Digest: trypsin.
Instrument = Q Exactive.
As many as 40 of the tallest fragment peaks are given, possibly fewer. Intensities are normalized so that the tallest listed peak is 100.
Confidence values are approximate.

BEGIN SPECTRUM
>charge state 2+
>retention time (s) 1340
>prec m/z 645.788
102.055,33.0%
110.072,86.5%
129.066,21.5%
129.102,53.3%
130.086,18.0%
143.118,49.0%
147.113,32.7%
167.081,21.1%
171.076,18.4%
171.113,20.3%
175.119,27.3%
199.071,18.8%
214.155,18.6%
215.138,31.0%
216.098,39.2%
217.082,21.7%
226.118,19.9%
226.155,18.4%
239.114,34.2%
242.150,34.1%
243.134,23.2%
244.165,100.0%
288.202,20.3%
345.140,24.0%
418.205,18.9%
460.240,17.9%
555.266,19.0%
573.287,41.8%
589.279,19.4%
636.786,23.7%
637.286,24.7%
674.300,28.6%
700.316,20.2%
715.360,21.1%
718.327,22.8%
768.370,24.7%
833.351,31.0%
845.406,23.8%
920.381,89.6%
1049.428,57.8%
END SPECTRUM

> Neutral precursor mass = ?
A neutral mass of 1289.561 Da follows from (m/z − 1.00728) × 2.

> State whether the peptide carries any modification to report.
No, none to report.

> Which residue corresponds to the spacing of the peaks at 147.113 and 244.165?
Spacing 97.052 -> proline (P), residue mass 97.053.

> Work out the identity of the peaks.
y1 +K 147.113, y2 +P 244.165, y4 +SE 460.240, y5 +E 589.279, y6 +E 718.327, y7 +D 833.351, y8 +S 920.381, y9 +E 1049.428, b2 +AG 129.066, b3 +I 242.150, y1-H2O 129.102, y1-NH3 130.086, y2-H2O 226.155, y6-H2O 700.316, a3 214.155, parent-H2O++ 636.786, internal-GI-CO 143.118, internal-GI 171.113, internal-ES-H2O 199.071, internal-IE-CO 215.138, internal-ES 217.082, internal-IE 243.134, immonium E 102.055, parent-H2O++ M+1 637.286

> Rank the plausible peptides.
AGIESDEESEPK
Estimated confidence: 99%
Also possible: nothing close

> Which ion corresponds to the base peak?
The signal at m/z 244.165 corresponds to y2, namely the last 2 residues (PK), charge 1+.

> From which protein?
Myosin-9 (MYH9, A0A671YF00), residues 1951 to 1962.

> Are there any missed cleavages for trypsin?
None were missed.